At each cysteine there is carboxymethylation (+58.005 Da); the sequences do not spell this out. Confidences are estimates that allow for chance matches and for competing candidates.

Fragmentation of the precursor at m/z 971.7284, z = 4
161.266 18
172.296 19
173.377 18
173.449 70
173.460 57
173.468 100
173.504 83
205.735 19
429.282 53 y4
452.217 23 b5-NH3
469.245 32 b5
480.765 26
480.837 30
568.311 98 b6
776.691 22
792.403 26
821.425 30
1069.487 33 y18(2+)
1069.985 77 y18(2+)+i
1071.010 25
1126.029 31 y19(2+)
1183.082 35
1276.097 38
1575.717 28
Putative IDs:
- NPSGLVPVLENSQGQLIYESAITCEYLDEAYPGKK (0.60)
Measured neutral mass: 3882.884 Da

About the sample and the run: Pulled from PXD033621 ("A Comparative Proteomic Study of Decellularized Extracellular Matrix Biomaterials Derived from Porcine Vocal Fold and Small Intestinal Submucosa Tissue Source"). The sample is from Sus scrofa. Sample conditions: material: vocal fold; treatment: decellularized. Enzymatic digestion was performed using trypsin. Acquisition was done on Orbitrap Fusion.